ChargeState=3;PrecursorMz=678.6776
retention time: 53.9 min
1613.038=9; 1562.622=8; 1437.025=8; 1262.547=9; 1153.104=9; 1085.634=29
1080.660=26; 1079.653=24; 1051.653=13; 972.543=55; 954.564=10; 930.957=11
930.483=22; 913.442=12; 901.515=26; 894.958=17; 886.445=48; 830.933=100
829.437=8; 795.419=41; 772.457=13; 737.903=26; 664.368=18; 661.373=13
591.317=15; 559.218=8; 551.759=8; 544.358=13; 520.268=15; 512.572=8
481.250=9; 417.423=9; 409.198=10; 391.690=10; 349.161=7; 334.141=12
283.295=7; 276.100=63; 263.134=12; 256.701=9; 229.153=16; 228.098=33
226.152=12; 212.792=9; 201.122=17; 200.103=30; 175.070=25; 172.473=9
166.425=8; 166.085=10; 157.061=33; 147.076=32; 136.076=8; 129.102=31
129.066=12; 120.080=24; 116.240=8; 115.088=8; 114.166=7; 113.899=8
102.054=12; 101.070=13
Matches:
1) SSAQADFNQLAELDRQIK, secure, 99%
Molecular formula: C86H140N26O31; Calculated monoisotopic mass: 2033.0178 Da; Mass error: -3.3 ppm; Bonds covered: 11 of 17; Protein match: Spectrin alpha chain, non-erythrocytic 1 (SPTAN1, Q13813); Location: 2141-2158; Neutral mass: 2033.011 Da; Stretches of unproven order: N8-Q9, L13-D14, R15-K18
Peak identities: 101.070 [imm. Q], 102.054 [imm. E], 120.080 [imm. F], 129.102 [y1-H2O], 147.076 [a2], 157.061 [b2-H2O], 175.070 [b2], 200.103 [AQ internal], 228.098 [b3-H2O], 334.141 [ADF internal], 544.358 [y4], 664.368 [y11²⁺], 737.903 [y12²⁺], 772.457 [y6], 795.419 [y13²⁺], 830.933 [y14²⁺], 886.445 [y15-NH3²⁺], 894.958 [y15²⁺], 901.515 [y7], 930.483 [y16²⁺], 972.543 [y8], 1085.634 [y9], 1262.547 [b12]

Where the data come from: organism=Homo sapiens. Method used for fragmentation: HCD.